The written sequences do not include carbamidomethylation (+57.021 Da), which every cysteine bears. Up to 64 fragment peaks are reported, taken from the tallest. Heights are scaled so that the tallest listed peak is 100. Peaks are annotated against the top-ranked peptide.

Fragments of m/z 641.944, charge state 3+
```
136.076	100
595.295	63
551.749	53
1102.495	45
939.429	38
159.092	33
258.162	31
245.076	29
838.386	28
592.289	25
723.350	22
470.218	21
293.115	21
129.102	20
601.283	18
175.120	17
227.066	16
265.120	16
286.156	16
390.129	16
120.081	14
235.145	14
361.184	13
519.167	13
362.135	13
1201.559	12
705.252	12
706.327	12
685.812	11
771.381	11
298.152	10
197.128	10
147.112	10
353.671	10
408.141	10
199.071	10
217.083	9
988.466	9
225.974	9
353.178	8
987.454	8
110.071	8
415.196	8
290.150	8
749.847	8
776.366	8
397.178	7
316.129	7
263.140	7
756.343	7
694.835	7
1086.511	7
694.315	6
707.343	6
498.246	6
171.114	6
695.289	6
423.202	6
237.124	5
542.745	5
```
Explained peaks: 175.120 = y1 +R; 290.150 = y2 +D; 361.184 = y3 +A; 498.246 = y4 +H; 595.295 = y5 +P; 298.152 = y5²⁺; 723.350 = y6 +Q; 838.386 = y7 +D; 939.429 = y8 +T; 470.218 = y8²⁺; 1102.495 = y9 +Y; 551.749 = y9²⁺; 1201.559 = y10 +V; 601.283 = y10²⁺; 694.315 = y11²⁺ +W; 245.076 = b2 +ED; 408.141 = b3 +Y; 706.327 = y6-NH3; 353.178 = y6-H2O²⁺; 353.671 = y6-NH3²⁺; 542.745 = y9-H2O²⁺; 685.812 = y11-NH3²⁺; 749.847 = y12-H2O²⁺; 227.066 = b2-H2O; 390.129 = b3-H2O; 519.167 = b4-H2O; 705.252 = b5-H2O; 217.083 = a2; 235.145 = internal VY-CO; 237.124 = internal YT-CO; 258.162 = internal WV-CO; 263.140 = internal VY; 265.120 = internal YT; 286.156 = internal WV; 293.115 = internal YE; 316.129 = internal EW; 415.196 = internal EWV; 110.071 = Imm-H; 136.076 = Imm-Y; 159.092 = Imm-W
Call: EDYEWVYTDQPHADR (very strong)
Mods: none
Calculated mass: 1922.8071 Da
Intensity explained: 80%
Cleavages seen: 13 of 14
Source protein: Sphingolipid delta(4)-desaturase DES1 (degs1, A0A2U9CD45)
Position in protein: 8-22
Organism: Scophthalmus maximus
Measured neutral mass: 1922.810 Da

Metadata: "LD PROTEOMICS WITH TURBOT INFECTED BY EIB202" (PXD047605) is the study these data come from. Source organism: Scophthalmus maximus. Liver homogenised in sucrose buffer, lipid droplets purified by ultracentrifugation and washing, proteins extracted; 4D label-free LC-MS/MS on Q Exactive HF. Digestion protease: trypsin. Acquired on Q Exactive HF with HCD.